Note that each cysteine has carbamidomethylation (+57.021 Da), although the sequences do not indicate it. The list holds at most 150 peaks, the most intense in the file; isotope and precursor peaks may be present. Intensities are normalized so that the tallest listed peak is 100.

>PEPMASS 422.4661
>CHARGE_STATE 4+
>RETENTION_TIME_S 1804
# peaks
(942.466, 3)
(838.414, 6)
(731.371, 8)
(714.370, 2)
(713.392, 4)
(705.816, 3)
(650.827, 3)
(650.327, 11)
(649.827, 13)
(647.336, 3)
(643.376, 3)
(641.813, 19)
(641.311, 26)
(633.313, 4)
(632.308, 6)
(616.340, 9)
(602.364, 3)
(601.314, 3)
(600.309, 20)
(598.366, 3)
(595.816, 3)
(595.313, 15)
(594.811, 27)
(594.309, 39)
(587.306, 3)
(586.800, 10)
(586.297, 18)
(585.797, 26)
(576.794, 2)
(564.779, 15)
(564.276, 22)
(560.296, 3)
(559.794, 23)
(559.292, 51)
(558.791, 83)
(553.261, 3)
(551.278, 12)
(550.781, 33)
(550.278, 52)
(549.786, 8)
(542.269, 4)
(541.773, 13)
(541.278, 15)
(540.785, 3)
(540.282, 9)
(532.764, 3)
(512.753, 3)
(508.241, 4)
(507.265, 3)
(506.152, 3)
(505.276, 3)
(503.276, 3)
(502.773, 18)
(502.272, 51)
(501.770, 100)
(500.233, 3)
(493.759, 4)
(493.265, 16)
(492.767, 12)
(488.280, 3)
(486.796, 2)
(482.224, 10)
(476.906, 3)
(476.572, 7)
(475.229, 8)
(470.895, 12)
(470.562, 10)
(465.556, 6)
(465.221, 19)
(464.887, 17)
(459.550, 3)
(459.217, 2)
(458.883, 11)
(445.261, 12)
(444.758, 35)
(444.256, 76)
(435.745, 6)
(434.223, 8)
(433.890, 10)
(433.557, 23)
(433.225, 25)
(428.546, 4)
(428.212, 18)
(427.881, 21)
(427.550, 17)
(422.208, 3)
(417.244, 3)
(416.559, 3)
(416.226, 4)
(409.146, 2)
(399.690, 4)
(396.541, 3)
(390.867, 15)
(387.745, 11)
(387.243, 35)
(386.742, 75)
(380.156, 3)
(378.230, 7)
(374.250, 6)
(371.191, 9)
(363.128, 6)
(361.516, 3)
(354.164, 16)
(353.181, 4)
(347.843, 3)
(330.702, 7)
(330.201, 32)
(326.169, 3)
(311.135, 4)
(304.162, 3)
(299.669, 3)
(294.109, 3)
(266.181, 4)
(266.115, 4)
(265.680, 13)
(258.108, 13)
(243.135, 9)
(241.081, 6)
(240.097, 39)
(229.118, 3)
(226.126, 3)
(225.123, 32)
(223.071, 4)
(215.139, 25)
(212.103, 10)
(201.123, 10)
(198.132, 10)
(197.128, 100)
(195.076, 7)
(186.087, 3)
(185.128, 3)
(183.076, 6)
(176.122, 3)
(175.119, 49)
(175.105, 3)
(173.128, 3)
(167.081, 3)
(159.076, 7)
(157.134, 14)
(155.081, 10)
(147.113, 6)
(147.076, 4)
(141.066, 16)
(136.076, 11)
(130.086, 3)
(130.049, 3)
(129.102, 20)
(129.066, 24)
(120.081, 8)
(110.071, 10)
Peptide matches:
* ELEQANDDLERAKR (0.99)
PTMs: none
Calculated mass: 1685.8333 Da
Cleavages seen: 10 of 13
Observed mass: 1685.835 Da
Peak annotations: y1 175.119, y1 M+1 176.122, int(AN) 186.087, int(DL-CO) 201.123, a2 215.139, b2-H2O 225.123, b2-H2O M+1 226.126, int(DL) 229.118, int(EQ-H2O) 240.097, b2 243.135, int(EQ) 258.108, y4(2+) 265.680, y4(2+) M+1 266.181, y5(2+) 330.201, y5(2+) M+1 330.702, int(LEQ-H2O) 353.181, b3-H2O 354.164, int(LEQ) 371.191, y3 374.250, y6-NH3(2+) 378.230, y6(2+) 386.742, y6(2+) M+1 387.243, y6(2+) M+2 387.745, y10(3+) 396.541, y7-NH3(2+) 435.745, y7(2+) 444.256, y7(2+) M+1 444.758, y7(2+) M+2 445.261, b4-H2O 482.224, y8-H2O(2+) 492.767, b4 500.233, y8(2+) 501.770, y8(2+) M+1 502.272, y8(2+) M+2 502.773, y8(2+) M+3 503.276, y9-H2O(2+) 549.786, y9-NH3(2+) 550.278, y9-NH3(2+) M+1 550.781, y9-NH3(2+) M+2 551.278, b5-H2O 553.261, y9(2+) 558.791, y9(2+) M+1 559.292, y9(2+) M+2 559.794, y9(2+) M+3 560.296, y10-NH3(2+) 585.797, y10-NH3(2+) M+1 586.297, y10-NH3(2+) M+2 586.800, y10-NH3(2+) M+3 587.306, y10(2+) 594.309, y10(2+) M+1 594.811, y10(2+) M+2 595.313, y10(2+) M+3 595.816, y11-NH3(2+) 649.827, y11-NH3(2+) M+1 650.327, y11-NH3(2+) M+2 650.827

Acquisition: Sample origin: Homo sapiens. Protease: trypsin. Fragmentation was done with HCD.